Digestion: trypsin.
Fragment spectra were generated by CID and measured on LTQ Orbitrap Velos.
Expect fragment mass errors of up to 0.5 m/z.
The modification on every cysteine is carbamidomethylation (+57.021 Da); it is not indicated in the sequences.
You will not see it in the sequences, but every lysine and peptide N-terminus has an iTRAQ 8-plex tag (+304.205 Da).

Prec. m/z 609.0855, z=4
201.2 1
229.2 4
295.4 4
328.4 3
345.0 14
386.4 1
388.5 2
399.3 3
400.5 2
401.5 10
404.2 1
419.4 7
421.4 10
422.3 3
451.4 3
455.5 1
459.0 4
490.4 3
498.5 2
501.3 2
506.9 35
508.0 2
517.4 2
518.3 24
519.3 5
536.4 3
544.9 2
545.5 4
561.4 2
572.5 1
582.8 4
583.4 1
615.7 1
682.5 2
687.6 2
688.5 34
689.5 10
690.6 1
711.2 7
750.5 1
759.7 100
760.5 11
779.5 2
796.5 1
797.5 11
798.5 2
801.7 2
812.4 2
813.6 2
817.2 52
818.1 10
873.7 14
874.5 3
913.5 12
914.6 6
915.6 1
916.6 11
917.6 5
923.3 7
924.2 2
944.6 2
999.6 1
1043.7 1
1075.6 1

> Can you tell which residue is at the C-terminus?
K, lysine.

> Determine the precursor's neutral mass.
Evaluating 4 × (m/z − 1.00728) gives 2432.313 Da.

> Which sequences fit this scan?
{"NVAVLDPPDADHLYSAK": 0.99}

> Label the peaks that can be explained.
759.7 = y11^2+ | 817.2 = y12^2+ | 506.9 = y11^3+ | 688.5 = b4 | 518.3 = b2 | 873.7 = y13^2+ | 345.0 = b4^2+ | 916.6 = b6 | 401.5 = b5^2+ | 689.5 = b4 isotope | 923.3 = y14^2+ | 419.4 = b1 | 711.2 = y10^2+ | 917.6 = b6 isotope | 519.3 = b2 isotope | 582.8 = y13^3+ | 490.4 = a2 | 451.4 = y1 | 801.7 = b5

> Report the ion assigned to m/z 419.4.
m/z 419.4 is b1: the first residue (N), charge 1+.